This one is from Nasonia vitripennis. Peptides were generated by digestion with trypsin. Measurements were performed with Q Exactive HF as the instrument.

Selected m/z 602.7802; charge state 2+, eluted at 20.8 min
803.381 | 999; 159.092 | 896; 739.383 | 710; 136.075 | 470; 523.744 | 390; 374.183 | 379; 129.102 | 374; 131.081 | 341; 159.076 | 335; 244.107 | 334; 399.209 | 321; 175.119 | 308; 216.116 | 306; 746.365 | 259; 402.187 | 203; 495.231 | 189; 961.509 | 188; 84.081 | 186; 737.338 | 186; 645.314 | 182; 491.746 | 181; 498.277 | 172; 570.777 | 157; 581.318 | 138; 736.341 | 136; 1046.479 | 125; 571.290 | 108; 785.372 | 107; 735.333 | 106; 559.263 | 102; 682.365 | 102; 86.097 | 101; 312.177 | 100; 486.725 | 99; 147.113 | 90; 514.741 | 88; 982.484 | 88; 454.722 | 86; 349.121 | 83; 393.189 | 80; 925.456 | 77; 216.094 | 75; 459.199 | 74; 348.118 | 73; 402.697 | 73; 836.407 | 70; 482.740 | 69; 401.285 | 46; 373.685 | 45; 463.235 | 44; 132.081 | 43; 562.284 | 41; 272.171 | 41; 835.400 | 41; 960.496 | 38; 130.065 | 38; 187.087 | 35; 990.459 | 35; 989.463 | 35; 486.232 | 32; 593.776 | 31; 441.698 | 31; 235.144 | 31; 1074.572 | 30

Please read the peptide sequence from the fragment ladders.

From precursor m/z 602.7802 and charge 2+, the neutral mass comes to 1203.546 Da.

The y series goes from the C-terminus, and its starting value is water plus a proton (19.018):
y1 175.119: +156.101 = R
y2 312.177: +137.058 = H
y3 399.209: +87.032 = S
y4 498.277: +99.068 = V
y5 645.314: +147.037 = M(+15.99)
y6 746.365: +101.051 = T
y7 803.381: +57.016 = G
y8 989.463: +186.082 = W
y9 1046.479: +57.016 = G
Step from the last y ion to MH+: 158.07 = a gap, perhaps A + S, or G + T

b series, reading in from the N-terminus, initial value a proton (1.007):
b2 159.076: +158.069 = a gap, perhaps A + S, or G + T
b3 216.094: +57.018 = G
b5 459.199: +243.105 = a gap, perhaps D + K, or D + Q, or E + N, or G + W

Putting the steps together: [158.069 Da]GWGTM(+15.99)VSHR. This is not a full sequence.

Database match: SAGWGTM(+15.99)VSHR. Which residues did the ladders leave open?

158.069 Da is SA, whose residues add up to 158.069.
Calculated mass 1203.545 Da; observed 1203.546 Da.

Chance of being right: 0.99
Annotated peaks: a2 = 131.08, b2 = 159.08, immonium W = 159.09, y1 = 175.12, b3 = 216.09, int GW = 244.11, y2 = 312.18, y6^2 = 373.69, y7-18^2 = 393.19, y3 = 399.21, b5 = 459.20, y8-64^2 = 463.24, y8-18^2 = 486.23, y8-17^2 = 486.73, y9-64^2 = 491.75, y8^2 = 495.23, y4 = 498.28, y9-18^2 = 514.74, y9^2 = 523.74, y10^2 = 559.26, precursor-64^2 = 570.78, y5-64 = 581.32, precursor-18^2 = 593.78, y5 = 645.31, y6-64 = 682.37, y7-64 = 739.38, y6 = 746.37, y7-18 = 785.37, y7 = 803.38, y8-64 = 925.46, y9-64 = 982.48, y8 = 989.46, y8 M+1 = 990.46, y9 = 1046.48